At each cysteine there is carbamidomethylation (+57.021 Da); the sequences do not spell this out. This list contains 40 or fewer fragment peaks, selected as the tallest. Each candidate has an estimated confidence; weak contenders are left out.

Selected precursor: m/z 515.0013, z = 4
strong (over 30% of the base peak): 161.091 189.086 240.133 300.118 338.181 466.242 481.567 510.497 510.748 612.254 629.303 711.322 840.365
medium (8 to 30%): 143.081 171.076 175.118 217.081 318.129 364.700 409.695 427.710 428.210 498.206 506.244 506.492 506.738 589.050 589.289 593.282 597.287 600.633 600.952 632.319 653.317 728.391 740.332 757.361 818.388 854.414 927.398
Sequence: EKLEDHKEHGPQYQYR
Confidence: near certain, 99%
Not ruled out: -
Calculated mass: 2055.9763 Da
Mass error: -0.1 ppm
Intensity explained: 35%
Backbone bonds with an ion: 8 of 15
Species: Homo sapiens
Measured neutral mass: 2055.976 Da
Fragment annotation: {"y1": 175.118, "b2-18": 240.133, "y2": 338.181, "y6(2+)": 427.710, "y3": 466.242, "y11(3+)": 481.567, "prec-18(4+)": 510.497, "prec-17(4+)": 510.748, "b10-18(2+)": 593.282, "b5-18": 597.287, "y4": 629.303, "y10(2+)": 653.317, "y5-17": 740.332, "y5": 757.361, "y6": 854.414}

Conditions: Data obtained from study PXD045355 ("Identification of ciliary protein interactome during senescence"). Sample species: Homo sapiens. Proteolysis was carried out with trypsin. The instrument used was Q Exactive.